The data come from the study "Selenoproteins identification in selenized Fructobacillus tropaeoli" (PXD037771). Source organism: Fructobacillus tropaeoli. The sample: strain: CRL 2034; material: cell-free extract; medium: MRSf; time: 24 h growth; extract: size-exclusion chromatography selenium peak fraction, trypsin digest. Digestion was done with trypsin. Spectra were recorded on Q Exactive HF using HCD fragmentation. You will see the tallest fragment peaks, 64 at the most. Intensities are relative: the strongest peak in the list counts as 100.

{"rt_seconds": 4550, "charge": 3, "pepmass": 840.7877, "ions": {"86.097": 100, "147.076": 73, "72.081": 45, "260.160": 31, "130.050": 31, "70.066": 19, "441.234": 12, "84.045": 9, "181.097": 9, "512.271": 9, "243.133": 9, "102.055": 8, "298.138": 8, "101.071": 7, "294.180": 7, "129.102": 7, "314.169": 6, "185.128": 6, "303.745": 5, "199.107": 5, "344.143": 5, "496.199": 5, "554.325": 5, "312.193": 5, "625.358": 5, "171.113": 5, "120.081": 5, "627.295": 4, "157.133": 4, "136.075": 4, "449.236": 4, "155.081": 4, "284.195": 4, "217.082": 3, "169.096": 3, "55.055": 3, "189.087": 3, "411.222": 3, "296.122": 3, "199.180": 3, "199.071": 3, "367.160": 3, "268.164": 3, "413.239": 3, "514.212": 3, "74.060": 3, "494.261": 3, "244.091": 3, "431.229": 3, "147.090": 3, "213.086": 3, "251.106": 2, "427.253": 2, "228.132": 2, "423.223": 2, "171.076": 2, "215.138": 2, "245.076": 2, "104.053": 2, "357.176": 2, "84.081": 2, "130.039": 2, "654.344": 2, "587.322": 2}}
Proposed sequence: ESPAEIKPTQVVEDLPTLEALLQ - 0.60
Neutral mass: 2519.341 Da
What each peak is:
70.066 imm P
72.081 imm V
74.060 imm T
84.045 imm E-H2O
84.081 imm K-NH3
86.097 imm L/I
101.071 imm Q
102.055 a1
130.050 y1-NH3
147.076 y1
157.133 internal-AL-CO
169.096 internal-PA
171.113 internal-PT-CO
181.097 internal-PT-H2O
185.128 internal-AL
189.087 a2
199.071 b2-H2O
199.107 internal-PT
215.138 internal-TL
217.082 b2
228.132 internal-QV
243.133 y2-NH3
245.076 internal-ED
260.160 y2
294.180 internal-LPT-H2O
296.122 b3-H2O
298.138 internal-PAE
312.193 internal-LPT
314.169 internal-AEI
344.143 internal-VED
367.160 b4-H2O
411.222 internal-PAEI
427.253 y4-NH3
441.234 internal-PTLE
496.199 b5-H2O
512.271 internal-PTLEA
514.212 b5
625.358 internal-PTLEAL
627.295 b6
654.344 internal-PTQVVE